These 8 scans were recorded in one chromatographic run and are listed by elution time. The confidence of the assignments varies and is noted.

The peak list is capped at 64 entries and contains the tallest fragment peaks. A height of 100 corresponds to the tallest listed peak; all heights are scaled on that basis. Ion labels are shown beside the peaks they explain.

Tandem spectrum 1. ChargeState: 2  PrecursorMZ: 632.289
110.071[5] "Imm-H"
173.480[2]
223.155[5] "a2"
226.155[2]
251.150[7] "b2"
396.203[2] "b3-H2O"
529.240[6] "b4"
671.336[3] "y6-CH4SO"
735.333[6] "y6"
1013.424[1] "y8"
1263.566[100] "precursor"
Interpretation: HLYDPKM(ox)QTD
Estimated probability: 0.60
Other possibilities: -

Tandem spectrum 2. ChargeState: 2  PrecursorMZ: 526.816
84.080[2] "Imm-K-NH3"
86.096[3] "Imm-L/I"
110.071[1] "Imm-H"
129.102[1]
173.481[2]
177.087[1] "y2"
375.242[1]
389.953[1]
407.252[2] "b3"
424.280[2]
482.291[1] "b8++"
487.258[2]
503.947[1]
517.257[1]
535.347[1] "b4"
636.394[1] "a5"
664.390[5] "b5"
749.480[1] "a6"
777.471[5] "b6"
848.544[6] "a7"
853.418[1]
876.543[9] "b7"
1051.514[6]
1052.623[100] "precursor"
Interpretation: RLHKELVSA
Estimated probability: 0.99
Other possibilities: -

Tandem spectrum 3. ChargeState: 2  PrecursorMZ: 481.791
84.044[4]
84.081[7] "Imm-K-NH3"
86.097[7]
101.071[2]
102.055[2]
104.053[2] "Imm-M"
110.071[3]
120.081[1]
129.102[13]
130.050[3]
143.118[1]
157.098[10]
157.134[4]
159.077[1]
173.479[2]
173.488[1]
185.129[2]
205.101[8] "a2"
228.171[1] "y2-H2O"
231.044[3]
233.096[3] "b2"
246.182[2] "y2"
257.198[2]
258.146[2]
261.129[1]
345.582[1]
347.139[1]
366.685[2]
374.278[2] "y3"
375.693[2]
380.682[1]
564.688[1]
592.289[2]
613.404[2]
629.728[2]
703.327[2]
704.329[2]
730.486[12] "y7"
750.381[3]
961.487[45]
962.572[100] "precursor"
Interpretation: TMSAVVKKV
Estimated probability: 0.90
Other possibilities: -

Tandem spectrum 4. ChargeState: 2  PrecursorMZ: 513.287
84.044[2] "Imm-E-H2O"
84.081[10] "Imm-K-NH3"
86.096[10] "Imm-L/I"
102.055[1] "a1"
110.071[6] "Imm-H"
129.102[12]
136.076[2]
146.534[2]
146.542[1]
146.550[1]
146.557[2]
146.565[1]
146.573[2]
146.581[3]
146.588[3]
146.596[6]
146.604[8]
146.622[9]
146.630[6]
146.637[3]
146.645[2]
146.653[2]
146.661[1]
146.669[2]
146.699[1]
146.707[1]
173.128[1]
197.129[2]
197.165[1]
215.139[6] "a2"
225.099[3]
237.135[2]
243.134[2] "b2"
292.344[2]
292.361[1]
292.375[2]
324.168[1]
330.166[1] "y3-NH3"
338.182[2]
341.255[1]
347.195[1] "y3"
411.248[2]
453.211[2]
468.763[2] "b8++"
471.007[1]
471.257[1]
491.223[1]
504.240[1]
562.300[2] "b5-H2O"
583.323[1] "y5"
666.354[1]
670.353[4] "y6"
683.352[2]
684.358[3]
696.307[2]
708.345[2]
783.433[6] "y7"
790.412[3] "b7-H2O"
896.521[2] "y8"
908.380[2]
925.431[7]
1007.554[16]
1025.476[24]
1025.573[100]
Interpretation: ELISHVEKA
Estimated probability: 0.99
Other possibilities: -

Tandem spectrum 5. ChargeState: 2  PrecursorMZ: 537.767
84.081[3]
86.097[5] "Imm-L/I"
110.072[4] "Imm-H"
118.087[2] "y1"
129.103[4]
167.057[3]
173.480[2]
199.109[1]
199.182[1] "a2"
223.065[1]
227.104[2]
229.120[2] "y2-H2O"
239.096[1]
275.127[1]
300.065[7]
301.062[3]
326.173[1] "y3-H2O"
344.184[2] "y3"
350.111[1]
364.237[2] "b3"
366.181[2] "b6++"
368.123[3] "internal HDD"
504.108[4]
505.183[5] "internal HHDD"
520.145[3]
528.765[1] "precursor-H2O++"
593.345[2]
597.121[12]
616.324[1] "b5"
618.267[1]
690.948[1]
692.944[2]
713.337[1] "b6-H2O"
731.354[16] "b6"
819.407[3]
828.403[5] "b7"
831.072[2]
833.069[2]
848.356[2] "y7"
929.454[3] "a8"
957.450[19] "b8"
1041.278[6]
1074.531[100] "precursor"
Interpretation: LLHHDDPEV
Estimated probability: 0.99
Other possibilities: -

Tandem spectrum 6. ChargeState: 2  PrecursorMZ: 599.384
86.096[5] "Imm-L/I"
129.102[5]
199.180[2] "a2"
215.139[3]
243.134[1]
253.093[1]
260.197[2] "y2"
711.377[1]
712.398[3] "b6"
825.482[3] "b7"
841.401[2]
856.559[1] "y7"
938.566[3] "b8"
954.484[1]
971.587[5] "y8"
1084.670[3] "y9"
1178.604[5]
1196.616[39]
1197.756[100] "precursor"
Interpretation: ILDKNQIIKL
Estimated probability: 0.90
Other possibilities: -

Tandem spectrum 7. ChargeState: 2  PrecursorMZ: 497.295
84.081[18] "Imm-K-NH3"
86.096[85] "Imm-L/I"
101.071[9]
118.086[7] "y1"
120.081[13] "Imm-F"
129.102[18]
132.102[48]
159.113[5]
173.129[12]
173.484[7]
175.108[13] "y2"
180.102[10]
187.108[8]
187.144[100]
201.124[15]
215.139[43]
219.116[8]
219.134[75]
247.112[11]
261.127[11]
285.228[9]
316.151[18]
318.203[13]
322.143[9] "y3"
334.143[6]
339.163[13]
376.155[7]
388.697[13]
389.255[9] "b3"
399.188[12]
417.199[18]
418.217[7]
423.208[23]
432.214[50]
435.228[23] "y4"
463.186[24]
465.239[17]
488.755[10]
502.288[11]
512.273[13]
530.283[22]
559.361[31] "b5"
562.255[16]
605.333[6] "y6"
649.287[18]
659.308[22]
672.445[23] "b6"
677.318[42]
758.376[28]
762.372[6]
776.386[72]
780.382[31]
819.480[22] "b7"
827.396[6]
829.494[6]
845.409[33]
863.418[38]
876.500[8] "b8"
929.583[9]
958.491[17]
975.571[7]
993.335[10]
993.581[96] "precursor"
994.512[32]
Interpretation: KFLGILM(ox)GV
Estimated probability: 0.99
Other possibilities: -
Likely interfering peptide: TLSDIM(ox)VSL, charge 2, m/z 497.76; its peaks: y1 132.10, b2 215.14, y2 219.13, y3 318.20, b4 417.20, y4 465.24, b5 530.28, b6 677.32, b7 776.39, y7 780.38, b8 863.42

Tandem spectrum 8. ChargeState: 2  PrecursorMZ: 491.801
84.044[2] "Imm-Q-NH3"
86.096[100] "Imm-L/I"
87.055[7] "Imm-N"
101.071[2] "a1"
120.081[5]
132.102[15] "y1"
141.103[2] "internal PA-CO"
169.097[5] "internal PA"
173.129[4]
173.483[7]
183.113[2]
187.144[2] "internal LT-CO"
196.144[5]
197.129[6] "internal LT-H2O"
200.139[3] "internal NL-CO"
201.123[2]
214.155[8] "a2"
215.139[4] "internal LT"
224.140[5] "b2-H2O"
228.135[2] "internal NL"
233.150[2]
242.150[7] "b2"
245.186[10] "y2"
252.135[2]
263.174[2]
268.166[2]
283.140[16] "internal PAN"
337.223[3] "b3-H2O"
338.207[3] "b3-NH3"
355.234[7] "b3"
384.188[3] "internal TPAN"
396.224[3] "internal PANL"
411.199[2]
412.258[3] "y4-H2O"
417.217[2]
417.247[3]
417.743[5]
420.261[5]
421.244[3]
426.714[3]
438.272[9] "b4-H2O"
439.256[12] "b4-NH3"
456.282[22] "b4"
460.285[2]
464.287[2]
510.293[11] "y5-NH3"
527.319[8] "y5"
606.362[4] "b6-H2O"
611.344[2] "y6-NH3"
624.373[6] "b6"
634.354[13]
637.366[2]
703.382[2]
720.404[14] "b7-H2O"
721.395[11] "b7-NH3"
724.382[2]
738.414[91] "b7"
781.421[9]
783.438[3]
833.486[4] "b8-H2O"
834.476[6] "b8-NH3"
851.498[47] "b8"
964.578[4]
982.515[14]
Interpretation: QLLTPANLL
Estimated probability: 0.99
Other possibilities: -

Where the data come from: Derived from Homo sapiens. Experimental condition: run type: fraction series; strain: SK-N-MC expressing HLA-A*02:01; material: cells; health: Ewing sarcoma; treatment: untreated; extract: HLA class I peptides (bb7.2 immunoprecipitation); fraction: 3. No protease step here; the peptides were measured undigested. Acquisition was done on Orbitrap Fusion.